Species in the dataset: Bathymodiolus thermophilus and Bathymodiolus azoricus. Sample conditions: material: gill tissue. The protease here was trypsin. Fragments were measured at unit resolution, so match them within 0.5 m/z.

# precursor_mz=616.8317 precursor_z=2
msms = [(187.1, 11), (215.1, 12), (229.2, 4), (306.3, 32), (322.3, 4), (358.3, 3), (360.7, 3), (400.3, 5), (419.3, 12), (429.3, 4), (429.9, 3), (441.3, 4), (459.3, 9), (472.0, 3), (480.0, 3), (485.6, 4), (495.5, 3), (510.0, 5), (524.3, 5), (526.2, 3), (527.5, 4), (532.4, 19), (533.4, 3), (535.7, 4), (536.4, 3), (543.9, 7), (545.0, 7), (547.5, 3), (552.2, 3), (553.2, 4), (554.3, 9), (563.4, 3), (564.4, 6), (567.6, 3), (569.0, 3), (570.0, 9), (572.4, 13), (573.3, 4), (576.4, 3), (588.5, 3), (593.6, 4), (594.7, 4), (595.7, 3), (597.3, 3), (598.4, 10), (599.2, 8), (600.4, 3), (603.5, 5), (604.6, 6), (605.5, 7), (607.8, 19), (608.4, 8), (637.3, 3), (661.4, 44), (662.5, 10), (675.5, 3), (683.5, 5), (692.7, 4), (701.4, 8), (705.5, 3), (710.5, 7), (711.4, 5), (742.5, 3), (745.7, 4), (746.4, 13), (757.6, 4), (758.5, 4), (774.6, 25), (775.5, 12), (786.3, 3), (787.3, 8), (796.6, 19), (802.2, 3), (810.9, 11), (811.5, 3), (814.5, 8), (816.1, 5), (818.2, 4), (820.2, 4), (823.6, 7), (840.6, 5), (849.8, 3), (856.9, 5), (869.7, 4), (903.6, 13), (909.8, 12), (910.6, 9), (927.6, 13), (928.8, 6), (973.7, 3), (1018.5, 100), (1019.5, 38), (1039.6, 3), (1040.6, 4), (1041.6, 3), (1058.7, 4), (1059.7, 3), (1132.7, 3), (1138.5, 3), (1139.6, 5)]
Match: TIDEIELLMR
Confidence: secure, 99%
PTMs: none
Elemental formula: C53H93N13O18S
Theoretical neutral mass: 1231.6482 Da
Precursor error: +0.5 ppm
Intensity explained: 54%
Residues whose order the peaks leave open: T1-I2
Matched peaks:
  187.1 a2
  306.3 y2
  419.3 y3
  441.3 b4-H2O
  459.3 b4
  532.4 y4
  533.4 y4 isotope
  554.3 b5-H2O
  572.4 b5
  573.3 b5 isotope
  607.8 prec-H2O++
  661.4 y5
  662.5 y5 isotope
  683.5 b6-H2O
  701.4 b6
  757.6 y6-NH3
  774.6 y6
  775.5 y6 isotope
  814.5 b7
  903.6 y7
  927.6 b8
  1018.5 y8
  1019.5 y8 isotope
  1040.6 b9-H2O
  1041.6 b9-H2O isotope
  1058.7 b9